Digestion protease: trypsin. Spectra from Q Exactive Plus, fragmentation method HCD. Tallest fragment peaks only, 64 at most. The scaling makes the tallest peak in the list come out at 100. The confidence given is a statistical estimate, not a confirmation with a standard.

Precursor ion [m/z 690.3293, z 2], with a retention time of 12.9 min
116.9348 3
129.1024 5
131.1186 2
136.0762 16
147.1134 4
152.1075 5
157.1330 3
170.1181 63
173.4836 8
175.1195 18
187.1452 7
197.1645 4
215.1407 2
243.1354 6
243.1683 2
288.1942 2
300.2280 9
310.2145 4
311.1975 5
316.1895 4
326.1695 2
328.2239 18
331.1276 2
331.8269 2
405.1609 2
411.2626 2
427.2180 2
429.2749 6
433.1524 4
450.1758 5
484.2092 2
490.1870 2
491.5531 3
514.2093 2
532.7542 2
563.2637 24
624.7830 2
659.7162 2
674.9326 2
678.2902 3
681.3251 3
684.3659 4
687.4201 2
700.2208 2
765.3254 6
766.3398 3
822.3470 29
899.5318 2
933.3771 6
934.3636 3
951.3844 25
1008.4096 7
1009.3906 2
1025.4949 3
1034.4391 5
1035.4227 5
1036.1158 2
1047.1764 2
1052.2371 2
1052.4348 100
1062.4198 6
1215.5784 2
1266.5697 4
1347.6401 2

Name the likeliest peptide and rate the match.
LK(+86.04)TEGSDLC(+57.02)DR (prob. 0.90)

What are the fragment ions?
y1+ 175.1195
internal K(+86.04)T-CO 288.1942
a2+ 300.2280
b2-H2O+ 310.2145
b2-NH3+ 311.1975
internal K(+86.04)T 316.1895
b2+ 328.2239
b3-H2O+ 411.2626
b3+ 429.2749
y3-NH3+ 433.1524
y3+ 450.1758
y4+ 563.2637
y10-H2O++ 624.7830
y5+ 678.2902
precursor-H2O++ 681.3251
b6-H2O+ 684.3659
y6+ 765.3254
y7+ 822.3470
y8-H2O+ 933.3771
y8-NH3+ 934.3636
y8+ 951.3844
y9+ 1052.4348
y10+ 1266.5697

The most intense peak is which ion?
m/z 1052.4348, ion y9+, the last 9 residues (TEGSDLCDR), charge 1+.

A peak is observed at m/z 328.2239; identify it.
The ion b2+ gives the peak at m/z 328.2239; it corresponds to the first 2 residues (LK), charge 1+.

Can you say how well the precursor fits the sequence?
+3.0 ppm, based on a calculated m/z of 690.3272.

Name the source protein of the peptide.
Dolichyl-diphosphooligosaccharide--protein glycosyltransferase subunit 1 (Rpn1, Q91YQ5), residues 538 to 548.